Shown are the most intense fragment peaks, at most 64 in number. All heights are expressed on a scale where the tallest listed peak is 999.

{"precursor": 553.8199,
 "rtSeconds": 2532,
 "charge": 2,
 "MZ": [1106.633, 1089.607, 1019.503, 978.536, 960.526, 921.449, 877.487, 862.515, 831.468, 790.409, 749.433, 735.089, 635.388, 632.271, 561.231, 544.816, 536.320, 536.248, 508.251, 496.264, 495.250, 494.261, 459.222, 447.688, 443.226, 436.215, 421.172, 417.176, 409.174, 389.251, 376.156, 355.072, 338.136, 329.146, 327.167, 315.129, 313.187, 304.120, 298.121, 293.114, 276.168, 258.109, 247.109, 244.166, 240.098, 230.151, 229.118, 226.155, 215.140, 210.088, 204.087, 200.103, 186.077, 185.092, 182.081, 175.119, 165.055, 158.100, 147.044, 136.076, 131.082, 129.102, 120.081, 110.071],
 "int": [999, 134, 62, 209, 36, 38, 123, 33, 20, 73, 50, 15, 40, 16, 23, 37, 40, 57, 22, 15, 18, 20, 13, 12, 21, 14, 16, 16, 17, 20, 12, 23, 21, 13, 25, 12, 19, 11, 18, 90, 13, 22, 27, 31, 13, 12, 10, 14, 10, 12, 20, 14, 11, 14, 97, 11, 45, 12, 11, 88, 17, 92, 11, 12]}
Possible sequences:
  KTQNVFLTR, probability 99%
PTMs: none
Mass error: +0.8 ppm
Matched intensity: 53%
Backbone bonds with an ion: 8 of 8
Protein: Serine/threonine-protein kinase Nek4 (NEK4, P51957)
Taxon: Homo sapiens
Identified fragments: 1106.63: parent+, 978.54: y8+, 877.49: y7+, 749.43: y6+, 536.32: y4+, 635.39: y5+, 544.82: parent-H2O++, 960.53: y8-H2O+, 443.23: TQNV internal, 831.47: b7+, 389.25: y3+, 276.17: y2+, 230.15: b2+, 175.12: y1+, 120.08: imm. F

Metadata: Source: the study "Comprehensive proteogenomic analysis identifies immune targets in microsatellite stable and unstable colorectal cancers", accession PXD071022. Sample: Homo sapiens. Proteolytic digestion was not part of the sample preparation. The instrument was Orbitrap Ascend.